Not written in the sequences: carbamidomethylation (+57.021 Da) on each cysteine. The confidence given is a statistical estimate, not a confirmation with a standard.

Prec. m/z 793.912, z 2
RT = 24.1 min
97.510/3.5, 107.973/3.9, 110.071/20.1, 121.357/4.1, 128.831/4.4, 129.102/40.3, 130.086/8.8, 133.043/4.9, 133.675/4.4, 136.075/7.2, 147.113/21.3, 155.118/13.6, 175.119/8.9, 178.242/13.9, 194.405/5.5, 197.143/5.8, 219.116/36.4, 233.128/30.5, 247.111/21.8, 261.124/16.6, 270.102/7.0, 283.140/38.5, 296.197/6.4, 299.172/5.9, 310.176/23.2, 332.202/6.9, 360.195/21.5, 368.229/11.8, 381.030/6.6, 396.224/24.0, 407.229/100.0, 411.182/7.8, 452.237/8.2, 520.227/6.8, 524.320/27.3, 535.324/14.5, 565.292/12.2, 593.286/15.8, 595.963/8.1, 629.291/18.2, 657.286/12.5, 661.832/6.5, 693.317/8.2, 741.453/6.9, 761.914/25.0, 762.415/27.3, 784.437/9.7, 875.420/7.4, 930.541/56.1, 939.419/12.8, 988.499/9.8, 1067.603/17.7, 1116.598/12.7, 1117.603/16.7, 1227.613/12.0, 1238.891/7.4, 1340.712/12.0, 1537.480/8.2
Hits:
1. M(ox)VLCHPGQIKPYK (99%)
Modified residues: oxidation on M1; Molecular formula: C71H115N19O18S2; Calculated monoisotopic mass: 1585.8109 Da; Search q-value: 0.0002; Source protein: Elongation factor Tu (tuf, A0A2G9IHV0); Protein positions: 292-304
What each peak is: 147.113 y1 | 310.176 y2 | 407.229 y3 | 535.324 y4 | 930.541 y8 | 1067.603 y9 | 1340.712 y11 | 247.111 b2 | 360.195 b3 | 520.227 b4 | 657.286 b5 | 939.419 b8 | 129.102 y1-H2O | 130.086 y1-NH3 | 296.197 b3-CH4SO | 593.286 b5-CH4SO | 875.420 b8-CH4SO | 988.499 b9-CH4SO | 1116.598 b10-CH4SO | 219.116 a2 | 332.202 a3 | 629.291 a5 | 761.914 p-CH4SO(2+) | 233.128 PY-CO internal | 261.124 PY internal | 283.140 PGQ internal | 299.172 GQI internal | 396.224 PGQI internal | 411.182 LCH internal | 524.320 PGQIK internal | 110.071 imm(H) | 133.043 imm(C(cam)) | 136.075 imm(Y) | 762.415 p-CH4SO(2+)+i | 1117.603 b10-CH4SO+i

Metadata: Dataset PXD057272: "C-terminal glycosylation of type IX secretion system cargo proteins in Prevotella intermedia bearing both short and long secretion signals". The origin of the sample is Prevotella intermedia ATCC 25611 = DSM 20706. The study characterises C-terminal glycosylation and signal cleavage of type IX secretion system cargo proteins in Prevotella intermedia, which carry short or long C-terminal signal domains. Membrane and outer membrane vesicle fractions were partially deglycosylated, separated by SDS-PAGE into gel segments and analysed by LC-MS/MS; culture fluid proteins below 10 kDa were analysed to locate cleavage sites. Recorded for this sample: strain: ATCC 25611; medium: brain-heart infusion and tryptic soy broth with hemin, vitamin K and cysteine; time: 24 h growth. The protease used was trypsin. Spectra were acquired on Orbitrap Fusion Lumos.